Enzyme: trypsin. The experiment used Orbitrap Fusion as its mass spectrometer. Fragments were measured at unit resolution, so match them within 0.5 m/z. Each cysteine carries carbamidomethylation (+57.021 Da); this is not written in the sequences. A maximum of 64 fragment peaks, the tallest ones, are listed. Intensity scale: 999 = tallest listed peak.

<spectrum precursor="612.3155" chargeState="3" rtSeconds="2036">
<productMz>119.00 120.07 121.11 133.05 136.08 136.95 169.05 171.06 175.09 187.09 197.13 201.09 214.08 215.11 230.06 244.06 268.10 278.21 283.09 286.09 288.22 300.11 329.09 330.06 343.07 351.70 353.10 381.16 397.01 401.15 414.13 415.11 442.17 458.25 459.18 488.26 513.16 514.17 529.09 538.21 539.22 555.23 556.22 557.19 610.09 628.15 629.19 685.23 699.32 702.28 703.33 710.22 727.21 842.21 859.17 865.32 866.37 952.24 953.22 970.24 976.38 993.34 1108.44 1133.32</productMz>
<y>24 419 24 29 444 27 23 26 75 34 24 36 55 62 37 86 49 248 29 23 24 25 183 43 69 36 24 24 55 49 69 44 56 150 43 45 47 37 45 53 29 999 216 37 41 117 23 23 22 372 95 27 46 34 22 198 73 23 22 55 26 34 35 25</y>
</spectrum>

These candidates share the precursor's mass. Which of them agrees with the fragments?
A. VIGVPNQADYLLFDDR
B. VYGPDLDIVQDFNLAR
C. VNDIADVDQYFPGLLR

Answer: C
Per candidate, the matched b and y ions number 4 for A, 3 for B and 22 for C.

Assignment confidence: 99%
Fragment matches: y_5 555.23, Imm-Y 136.08, Imm-F 120.07, y_6 702.28, y_5++ 278.21, y_5 isotope 556.22, y_7 865.32, b_3 329.09, y_4 458.25, b_6 628.15, y_6 isotope 703.33, y_1 175.09, y_7 isotope 866.37, a_4 414.13, b_4 442.17, b_9 970.24, b_2 214.08, y_5-NH3 538.21, y_3 401.15, b_5 513.16, b_7 727.21, y_4 isotope 459.18, y_3++ 201.09, y_9 1108.44, b_8 842.21, b_7-NH3 710.22, y_8-NH3 976.38, b_10 1133.32, y_2 288.22, b_6 isotope 629.19